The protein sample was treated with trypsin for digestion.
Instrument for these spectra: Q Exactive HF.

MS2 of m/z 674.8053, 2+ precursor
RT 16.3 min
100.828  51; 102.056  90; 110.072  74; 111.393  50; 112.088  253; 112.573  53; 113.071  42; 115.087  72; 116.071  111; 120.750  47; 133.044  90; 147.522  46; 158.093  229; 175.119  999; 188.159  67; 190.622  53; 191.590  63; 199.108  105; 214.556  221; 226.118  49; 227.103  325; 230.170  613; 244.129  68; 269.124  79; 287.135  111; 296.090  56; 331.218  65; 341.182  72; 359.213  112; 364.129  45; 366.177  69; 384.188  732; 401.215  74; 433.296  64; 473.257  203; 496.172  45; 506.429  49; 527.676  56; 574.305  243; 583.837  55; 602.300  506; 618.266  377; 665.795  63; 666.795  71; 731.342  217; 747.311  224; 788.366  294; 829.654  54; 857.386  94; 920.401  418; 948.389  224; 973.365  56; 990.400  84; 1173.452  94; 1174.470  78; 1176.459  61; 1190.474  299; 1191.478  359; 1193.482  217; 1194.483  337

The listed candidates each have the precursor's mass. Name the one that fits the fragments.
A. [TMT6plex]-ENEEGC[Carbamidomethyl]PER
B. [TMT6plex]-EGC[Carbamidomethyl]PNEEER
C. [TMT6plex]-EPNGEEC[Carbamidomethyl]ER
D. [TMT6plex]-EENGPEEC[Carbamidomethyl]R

[TMT6plex]-ENEEGC[Carbamidomethyl]PER (A). In terms of matched b and y ions, the counts are 11 for A, 4 for B, 4 for C and 6 for D.

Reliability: confident, 99%
Peak annotations: imm(E) at 102.056, imm(R-NH3) at 112.088, imm(C(cam)) at 133.044, y_1-NH3 at 158.093, y_1 at 175.119, int(PE-CO) at 199.108, int(PE) at 227.103, intact tag at 230.170, y_2-NH3 at 287.135, a_1 at 331.218, b_1 at 359.213, y_3-NH3 at 384.188, y_3 at 401.215, b_2 at 473.257, a_3 at 574.305, b_3 at 602.300, y_5 at 618.266, prec-H2O++ at 665.795, b_4 at 731.342, y_6 at 747.311, b_5 at 788.366, a_6 at 920.401, b_6 at 948.389, y_8-NH3 at 973.365, y_8 at 990.400